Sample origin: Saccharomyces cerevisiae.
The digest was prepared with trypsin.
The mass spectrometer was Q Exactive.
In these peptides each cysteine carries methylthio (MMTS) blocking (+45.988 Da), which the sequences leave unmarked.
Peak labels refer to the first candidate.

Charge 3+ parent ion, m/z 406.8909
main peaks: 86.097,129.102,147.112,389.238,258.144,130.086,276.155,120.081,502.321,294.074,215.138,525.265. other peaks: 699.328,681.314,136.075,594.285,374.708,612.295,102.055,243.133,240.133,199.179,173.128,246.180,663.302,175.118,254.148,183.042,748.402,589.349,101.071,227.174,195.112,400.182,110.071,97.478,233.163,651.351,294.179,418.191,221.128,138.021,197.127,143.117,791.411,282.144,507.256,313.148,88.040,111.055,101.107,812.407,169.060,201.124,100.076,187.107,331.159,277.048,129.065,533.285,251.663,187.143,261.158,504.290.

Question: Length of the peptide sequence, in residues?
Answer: It has 11 residues.

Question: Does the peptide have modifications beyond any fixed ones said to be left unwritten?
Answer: No, there is none to report.

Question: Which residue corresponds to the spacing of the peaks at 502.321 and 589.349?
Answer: Observed difference: 87.028. Matching residue: serine (S). Residue mass: 87.032.

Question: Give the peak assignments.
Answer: y1 (147.112) | y2 (276.155) | y3 (389.238) | y4 (502.321) | y4++ (251.663) | y5 (589.349) | y7 (791.411) | y1-H2O (129.102) | y1-NH3 (130.086) | y2-H2O (258.144) | b2-H2O (169.060) | b3-H2O (282.144) | b5-H2O (525.265) | b6-H2O (612.295) | b7-H2O (699.328) | b8-H2O (812.407) | a1 (102.055) | internal-SL-CO (173.128) | internal-LL-CO (199.179) | internal-SL (201.124) | internal-LE-CO (215.138) | internal-LL (227.174) | internal-LE (243.133) | internal-KDS-H2O (313.148) | internal-KDS (331.159) | internal-KDSS (418.191) | imm. L/I (86.097) | imm. D (88.040) | imm. K (101.107)

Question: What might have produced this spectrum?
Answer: EGIKDSSLLEK (confidence 0.99)

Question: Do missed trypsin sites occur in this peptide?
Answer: Missed cleavages: 1; C-terminal to K4.

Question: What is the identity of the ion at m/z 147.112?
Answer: The signal at m/z 147.112 is annotated y1: the last residue (K), charge 1+.